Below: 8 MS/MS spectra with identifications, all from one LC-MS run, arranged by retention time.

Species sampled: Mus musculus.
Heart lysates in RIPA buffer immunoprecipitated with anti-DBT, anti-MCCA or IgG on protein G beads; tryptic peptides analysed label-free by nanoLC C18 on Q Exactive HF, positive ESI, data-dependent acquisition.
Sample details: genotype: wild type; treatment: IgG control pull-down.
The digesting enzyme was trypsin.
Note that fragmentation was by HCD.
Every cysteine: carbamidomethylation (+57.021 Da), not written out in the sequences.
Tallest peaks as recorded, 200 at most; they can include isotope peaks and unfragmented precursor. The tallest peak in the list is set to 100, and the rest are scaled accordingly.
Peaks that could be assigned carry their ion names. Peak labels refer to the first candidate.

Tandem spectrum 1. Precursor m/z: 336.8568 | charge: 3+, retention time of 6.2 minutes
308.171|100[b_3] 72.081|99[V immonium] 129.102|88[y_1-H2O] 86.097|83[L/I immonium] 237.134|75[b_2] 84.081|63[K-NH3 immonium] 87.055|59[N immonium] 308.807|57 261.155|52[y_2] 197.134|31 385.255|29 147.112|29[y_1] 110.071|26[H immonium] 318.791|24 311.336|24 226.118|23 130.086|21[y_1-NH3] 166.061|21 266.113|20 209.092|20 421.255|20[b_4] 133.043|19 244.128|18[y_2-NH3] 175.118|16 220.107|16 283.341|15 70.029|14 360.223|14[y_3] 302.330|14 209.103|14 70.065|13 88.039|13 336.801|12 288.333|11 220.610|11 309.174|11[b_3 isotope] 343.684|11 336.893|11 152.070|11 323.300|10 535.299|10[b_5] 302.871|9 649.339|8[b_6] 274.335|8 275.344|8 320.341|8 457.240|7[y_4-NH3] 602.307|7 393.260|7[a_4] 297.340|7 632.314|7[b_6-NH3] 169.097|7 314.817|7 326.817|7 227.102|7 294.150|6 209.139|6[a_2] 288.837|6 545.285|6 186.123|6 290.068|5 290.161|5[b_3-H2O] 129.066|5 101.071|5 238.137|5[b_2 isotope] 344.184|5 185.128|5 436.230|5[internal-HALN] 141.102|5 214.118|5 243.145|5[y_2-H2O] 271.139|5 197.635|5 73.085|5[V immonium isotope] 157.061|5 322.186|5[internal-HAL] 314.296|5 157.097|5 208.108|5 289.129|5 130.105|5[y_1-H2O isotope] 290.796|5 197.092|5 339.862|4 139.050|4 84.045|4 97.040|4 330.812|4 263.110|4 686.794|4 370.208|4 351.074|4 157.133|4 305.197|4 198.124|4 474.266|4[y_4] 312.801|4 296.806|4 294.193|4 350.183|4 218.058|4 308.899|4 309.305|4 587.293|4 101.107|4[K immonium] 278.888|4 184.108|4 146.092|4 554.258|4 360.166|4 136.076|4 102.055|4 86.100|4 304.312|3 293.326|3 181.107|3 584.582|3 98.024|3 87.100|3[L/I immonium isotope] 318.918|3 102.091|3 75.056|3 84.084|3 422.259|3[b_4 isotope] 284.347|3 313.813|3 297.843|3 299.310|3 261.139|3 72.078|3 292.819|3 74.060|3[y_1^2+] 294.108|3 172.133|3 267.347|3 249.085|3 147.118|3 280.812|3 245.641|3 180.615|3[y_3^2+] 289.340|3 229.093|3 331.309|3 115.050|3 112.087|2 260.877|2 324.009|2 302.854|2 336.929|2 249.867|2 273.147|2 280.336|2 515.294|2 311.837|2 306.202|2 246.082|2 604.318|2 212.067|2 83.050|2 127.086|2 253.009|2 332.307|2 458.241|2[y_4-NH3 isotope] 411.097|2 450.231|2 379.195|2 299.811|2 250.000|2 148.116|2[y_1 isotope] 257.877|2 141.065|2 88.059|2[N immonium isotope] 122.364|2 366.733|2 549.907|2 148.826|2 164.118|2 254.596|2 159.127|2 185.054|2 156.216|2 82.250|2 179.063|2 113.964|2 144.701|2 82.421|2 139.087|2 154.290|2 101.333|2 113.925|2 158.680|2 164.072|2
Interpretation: VHALNNVNK [secure]
Chemical formula: C43H73N15O13 | Backbone bonds with an ion: 7 of 8 | Source protein: Dystrophin (Dmd, P11531) | Location: 71-79 | Taxon: Mus musculus

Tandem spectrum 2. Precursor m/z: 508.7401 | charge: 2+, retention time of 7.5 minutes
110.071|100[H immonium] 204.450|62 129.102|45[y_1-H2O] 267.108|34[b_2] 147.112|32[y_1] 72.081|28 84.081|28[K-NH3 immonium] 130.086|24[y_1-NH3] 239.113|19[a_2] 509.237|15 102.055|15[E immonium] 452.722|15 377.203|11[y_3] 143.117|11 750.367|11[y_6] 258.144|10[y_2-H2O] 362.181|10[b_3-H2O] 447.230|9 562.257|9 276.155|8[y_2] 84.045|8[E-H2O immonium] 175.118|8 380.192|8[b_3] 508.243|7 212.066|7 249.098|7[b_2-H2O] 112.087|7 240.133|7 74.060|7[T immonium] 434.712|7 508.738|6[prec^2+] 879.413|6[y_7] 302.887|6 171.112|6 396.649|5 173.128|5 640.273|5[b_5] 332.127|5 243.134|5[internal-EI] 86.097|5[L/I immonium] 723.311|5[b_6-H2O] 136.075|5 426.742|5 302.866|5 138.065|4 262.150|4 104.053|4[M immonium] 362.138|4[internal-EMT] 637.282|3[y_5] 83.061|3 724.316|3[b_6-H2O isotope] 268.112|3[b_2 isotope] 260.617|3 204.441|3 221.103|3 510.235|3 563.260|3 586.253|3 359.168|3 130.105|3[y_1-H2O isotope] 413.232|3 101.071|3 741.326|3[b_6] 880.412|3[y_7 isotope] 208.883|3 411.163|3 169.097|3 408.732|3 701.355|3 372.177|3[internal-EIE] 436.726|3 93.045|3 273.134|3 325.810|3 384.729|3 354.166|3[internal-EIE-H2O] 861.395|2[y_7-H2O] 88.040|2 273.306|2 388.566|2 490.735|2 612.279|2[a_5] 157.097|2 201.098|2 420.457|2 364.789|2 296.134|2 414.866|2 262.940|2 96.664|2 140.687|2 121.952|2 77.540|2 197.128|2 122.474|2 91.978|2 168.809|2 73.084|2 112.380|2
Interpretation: HEIEMTEK [secure]
Chemical formula: C42H69N11O16S | Backbone bonds with an ion: 6 of 7 | Source protein: Laminin subunit alpha-2 (Lama2, Q60675) | Location: 1298-1305 | Taxon: Mus musculus

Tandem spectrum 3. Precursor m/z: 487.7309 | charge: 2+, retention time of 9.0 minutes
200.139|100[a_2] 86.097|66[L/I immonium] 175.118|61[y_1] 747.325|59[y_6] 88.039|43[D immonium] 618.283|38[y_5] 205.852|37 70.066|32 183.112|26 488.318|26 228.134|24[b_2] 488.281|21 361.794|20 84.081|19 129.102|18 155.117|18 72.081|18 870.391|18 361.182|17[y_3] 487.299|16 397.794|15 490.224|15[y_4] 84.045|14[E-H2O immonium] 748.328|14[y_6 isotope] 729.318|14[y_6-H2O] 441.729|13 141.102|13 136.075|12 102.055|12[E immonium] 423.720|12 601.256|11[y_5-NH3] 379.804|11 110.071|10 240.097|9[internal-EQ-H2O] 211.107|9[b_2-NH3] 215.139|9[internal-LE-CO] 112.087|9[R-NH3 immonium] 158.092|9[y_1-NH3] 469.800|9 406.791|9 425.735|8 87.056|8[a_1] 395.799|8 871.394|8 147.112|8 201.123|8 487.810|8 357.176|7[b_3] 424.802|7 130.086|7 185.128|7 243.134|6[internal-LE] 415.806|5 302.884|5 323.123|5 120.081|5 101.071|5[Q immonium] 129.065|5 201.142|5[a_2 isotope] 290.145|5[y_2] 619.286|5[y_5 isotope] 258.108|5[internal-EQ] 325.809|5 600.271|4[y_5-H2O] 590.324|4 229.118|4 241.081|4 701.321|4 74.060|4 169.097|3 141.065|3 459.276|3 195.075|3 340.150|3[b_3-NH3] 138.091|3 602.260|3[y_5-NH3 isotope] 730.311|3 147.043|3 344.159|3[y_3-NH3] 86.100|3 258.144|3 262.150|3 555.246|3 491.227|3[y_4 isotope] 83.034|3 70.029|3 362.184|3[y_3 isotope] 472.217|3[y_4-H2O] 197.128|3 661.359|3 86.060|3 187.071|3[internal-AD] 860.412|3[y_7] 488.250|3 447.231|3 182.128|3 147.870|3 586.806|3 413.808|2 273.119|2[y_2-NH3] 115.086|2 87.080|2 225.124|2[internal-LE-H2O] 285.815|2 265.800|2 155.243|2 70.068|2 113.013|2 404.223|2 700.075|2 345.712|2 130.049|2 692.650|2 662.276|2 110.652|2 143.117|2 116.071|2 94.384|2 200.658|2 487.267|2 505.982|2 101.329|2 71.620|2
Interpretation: NLEQEADR [secure]
Chemical formula: C38H63N13O17 | Backbone bonds with an ion: 7 of 7 | Source protein: Laminin subunit alpha-2 (Lama2, Q60675) | Location: 2097-2104 | Taxon: Mus musculus

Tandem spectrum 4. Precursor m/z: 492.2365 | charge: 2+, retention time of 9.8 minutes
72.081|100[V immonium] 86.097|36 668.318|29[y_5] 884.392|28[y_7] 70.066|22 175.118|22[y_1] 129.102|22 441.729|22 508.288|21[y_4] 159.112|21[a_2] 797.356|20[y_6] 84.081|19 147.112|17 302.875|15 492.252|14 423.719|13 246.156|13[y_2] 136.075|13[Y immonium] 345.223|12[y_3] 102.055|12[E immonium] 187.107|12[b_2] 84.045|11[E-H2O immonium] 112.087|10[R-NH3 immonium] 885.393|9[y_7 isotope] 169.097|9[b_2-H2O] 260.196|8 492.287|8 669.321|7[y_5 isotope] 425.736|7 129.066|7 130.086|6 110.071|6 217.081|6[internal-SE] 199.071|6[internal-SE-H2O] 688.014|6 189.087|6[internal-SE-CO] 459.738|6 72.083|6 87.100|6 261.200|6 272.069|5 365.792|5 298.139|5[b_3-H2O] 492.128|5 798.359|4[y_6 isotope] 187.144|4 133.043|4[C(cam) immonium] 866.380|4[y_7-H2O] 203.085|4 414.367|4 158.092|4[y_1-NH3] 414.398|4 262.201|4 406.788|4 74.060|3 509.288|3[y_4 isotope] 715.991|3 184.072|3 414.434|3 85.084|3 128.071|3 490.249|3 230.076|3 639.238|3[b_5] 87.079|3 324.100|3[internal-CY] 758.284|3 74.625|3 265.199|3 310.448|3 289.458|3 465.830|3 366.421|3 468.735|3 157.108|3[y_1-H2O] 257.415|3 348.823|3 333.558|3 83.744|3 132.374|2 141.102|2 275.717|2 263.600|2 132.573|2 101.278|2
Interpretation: VSECYVAR [probable]
Chemical formula: C41H66N12O14S | Backbone bonds with an ion: 7 of 7 | Source protein: Titin (Ttn, A2ASS6) | Location: 26382-26389 | Taxon: Mus musculus

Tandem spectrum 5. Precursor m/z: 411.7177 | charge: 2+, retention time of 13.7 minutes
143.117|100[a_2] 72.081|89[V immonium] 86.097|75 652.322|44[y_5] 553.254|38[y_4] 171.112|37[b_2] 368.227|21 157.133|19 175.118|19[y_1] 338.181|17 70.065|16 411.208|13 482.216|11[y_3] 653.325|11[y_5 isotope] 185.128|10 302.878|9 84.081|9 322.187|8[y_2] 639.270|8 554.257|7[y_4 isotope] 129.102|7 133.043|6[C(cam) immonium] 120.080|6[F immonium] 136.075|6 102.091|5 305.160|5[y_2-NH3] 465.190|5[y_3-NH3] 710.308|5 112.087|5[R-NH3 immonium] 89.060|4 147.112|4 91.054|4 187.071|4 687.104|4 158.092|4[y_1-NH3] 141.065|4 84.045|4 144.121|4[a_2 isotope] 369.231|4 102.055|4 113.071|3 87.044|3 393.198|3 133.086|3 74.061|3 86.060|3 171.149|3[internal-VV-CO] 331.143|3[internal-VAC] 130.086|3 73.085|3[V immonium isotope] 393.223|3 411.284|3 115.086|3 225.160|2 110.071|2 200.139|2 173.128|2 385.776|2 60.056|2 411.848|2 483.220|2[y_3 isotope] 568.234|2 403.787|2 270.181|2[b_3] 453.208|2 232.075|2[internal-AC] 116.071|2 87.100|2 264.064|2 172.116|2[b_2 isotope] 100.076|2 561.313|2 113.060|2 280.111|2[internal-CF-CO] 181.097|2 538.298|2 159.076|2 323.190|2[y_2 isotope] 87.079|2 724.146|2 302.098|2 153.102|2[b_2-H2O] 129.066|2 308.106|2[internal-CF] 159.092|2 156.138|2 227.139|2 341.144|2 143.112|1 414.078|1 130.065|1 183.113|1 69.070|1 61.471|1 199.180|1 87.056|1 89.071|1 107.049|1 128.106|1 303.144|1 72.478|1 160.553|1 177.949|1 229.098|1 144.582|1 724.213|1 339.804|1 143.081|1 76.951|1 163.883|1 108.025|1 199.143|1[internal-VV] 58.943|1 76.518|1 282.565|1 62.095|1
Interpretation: AVVACFR [probable]
Chemical formula: C36H59N11O9S | Backbone bonds with an ion: 5 of 6

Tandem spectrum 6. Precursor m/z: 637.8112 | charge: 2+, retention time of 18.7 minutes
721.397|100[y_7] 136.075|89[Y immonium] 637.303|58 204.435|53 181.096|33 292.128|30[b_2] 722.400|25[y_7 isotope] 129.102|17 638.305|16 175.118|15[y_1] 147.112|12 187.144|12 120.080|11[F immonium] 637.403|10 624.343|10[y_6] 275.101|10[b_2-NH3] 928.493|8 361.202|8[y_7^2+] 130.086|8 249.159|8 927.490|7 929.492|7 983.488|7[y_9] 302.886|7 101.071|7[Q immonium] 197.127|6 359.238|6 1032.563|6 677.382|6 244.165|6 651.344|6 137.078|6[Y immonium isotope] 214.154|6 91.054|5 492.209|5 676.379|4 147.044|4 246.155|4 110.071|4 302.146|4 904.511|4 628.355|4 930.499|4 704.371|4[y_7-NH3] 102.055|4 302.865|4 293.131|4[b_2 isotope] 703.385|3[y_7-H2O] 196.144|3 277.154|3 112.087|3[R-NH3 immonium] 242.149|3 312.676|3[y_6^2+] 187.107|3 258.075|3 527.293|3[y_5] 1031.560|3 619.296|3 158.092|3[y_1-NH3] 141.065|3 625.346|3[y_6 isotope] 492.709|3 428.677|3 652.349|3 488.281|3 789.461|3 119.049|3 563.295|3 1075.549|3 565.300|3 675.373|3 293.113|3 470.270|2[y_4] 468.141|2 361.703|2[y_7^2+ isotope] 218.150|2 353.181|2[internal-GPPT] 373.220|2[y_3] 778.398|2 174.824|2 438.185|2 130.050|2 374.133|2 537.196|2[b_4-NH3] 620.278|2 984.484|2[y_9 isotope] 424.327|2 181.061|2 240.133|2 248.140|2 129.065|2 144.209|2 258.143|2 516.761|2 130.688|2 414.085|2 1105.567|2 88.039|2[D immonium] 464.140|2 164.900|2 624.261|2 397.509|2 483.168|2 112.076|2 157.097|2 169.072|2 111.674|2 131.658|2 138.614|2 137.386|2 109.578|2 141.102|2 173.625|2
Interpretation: YQFDPPGPPTR [secure]
Chemical formula: C59H83N15O17 | Backbone bonds with an ion: 7 of 10 | Source protein: Titin (Ttn, A2ASS6) | Location: 15667-15677 | Taxon: Mus musculus

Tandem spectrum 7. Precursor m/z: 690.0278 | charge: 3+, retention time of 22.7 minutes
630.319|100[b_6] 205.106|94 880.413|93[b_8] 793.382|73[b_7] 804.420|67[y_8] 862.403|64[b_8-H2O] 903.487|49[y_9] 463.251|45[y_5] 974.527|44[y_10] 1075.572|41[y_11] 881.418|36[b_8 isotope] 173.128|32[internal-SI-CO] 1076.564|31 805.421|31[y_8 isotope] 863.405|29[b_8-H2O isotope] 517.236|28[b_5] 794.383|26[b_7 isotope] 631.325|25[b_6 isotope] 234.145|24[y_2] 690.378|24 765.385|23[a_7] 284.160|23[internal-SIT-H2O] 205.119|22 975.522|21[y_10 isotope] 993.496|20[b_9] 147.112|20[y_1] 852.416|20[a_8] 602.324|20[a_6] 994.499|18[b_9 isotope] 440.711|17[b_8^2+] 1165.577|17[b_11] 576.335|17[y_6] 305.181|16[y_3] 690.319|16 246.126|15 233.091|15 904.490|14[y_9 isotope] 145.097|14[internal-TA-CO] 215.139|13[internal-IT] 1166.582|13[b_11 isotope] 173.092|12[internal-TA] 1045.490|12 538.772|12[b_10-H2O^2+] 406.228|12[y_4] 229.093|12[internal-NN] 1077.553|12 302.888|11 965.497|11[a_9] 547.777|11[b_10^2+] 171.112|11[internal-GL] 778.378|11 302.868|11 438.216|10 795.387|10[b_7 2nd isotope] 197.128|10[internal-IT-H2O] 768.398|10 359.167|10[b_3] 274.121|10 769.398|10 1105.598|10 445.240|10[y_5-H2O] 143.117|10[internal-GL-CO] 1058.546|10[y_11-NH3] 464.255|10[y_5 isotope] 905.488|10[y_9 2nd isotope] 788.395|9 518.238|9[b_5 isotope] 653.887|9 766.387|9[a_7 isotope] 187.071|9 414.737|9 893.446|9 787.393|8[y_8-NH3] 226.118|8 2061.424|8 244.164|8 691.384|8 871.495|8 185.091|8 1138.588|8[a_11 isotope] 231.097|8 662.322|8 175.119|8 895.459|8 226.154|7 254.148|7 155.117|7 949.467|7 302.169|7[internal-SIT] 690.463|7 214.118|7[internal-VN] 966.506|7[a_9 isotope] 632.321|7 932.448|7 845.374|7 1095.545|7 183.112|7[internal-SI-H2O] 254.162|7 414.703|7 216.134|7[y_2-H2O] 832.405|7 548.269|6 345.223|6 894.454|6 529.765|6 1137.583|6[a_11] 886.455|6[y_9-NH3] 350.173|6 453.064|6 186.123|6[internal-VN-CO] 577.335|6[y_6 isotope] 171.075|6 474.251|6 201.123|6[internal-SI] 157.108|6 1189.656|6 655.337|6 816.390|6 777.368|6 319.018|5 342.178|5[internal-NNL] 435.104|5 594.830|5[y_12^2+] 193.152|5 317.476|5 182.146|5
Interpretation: RSDTGLYSITAVNNLGTASK [secure]
Chemical formula: C87H146N26O32 | Backbone bonds with an ion: 15 of 19 | Source protein: Titin (Ttn, A2ASS6) | Location: 17977-17996 | Taxon: Mus musculus

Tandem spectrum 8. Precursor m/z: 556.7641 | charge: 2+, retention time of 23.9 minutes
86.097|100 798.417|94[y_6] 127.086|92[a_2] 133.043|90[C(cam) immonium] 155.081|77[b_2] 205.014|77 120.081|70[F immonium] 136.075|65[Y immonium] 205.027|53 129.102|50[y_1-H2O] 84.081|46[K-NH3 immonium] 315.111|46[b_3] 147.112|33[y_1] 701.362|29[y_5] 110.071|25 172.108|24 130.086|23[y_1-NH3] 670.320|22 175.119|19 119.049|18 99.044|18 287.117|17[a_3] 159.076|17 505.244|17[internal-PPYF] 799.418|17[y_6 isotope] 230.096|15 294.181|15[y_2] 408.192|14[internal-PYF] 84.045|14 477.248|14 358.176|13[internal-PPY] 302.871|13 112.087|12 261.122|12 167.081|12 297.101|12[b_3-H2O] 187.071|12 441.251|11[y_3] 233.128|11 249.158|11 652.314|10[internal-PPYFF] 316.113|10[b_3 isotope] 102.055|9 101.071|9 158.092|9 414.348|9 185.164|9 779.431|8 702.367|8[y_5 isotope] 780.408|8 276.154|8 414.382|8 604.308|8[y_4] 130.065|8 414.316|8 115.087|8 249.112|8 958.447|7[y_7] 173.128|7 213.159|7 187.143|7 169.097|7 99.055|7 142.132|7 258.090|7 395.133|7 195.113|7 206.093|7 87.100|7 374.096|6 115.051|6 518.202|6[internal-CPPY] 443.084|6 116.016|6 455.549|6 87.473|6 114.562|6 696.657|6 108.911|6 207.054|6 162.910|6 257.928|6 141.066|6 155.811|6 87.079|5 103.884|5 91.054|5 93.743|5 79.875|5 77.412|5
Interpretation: GPCPPYFFK [secure]
Chemical formula: C55H73N11O12S | Backbone bonds with an ion: 7 of 8 | Source protein: Titin (Ttn, A2ASS6) | Location: 3621-3629 | Taxon: Mus musculus